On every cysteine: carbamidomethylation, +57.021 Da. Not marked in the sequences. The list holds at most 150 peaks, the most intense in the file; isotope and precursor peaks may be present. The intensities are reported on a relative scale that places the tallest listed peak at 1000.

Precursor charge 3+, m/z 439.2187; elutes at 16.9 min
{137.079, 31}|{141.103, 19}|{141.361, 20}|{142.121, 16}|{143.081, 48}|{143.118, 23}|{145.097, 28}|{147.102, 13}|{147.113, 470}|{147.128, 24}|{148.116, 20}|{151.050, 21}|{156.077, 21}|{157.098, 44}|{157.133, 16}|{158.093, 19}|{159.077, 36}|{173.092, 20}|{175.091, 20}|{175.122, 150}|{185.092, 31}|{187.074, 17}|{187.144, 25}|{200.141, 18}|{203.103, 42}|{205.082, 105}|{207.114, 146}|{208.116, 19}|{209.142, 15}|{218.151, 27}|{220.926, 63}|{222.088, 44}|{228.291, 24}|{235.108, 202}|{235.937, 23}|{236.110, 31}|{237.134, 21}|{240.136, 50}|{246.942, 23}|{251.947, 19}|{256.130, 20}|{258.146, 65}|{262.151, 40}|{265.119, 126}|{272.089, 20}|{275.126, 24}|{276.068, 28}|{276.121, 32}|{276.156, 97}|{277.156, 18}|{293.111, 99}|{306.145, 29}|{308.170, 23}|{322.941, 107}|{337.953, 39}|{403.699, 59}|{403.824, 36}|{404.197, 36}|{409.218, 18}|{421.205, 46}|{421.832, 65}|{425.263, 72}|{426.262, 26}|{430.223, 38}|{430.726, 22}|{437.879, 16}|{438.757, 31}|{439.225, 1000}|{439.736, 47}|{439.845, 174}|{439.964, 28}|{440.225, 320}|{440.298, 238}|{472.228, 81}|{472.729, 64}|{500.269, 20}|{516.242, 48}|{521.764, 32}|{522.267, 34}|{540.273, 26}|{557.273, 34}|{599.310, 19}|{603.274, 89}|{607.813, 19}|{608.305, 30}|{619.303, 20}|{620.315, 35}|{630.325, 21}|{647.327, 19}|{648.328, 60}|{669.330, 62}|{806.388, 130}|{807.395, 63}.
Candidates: {"TTAVHHEDHLR": 0.90}
Calculated mass: 1314.6429 Da | Precursor error: -6.5 ppm | Share of listed intensity explained: 34% | Bonds covered: 8 of 10 | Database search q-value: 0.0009
Fragment ions: 175.122 [y_1], 425.263 [y_3], 669.330 [y_5], 806.388 [y_6], 403.699 [y_6++], 472.228 [y_7++], 521.764 [y_8++], 557.273 [y_9++], 607.813 [y_10++], 203.103 [b_2], 647.327 [b_6], 158.093 [y_1-NH3], 185.092 [b_2-H2O], 256.130 [b_3-H2O], 439.225 [precursor+++], 308.170 [AVH internal], 409.218 [TAVH internal], 404.197 [y_6++ isotope], 472.729 [y_7++ isotope], 522.267 [y_8++ isotope], 807.395 [y_6 isotope]

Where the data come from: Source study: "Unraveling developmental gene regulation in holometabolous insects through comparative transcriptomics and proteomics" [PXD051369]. The sample under study is from Bombyx mori. Recorded for this sample: material: whole animal; time: pupa, day 3 post-pupation; stage: pupa. The digesting enzyme was trypsin. For these measurements the instrument was Orbitrap Exploris 480 and fragmentation was done by HCD.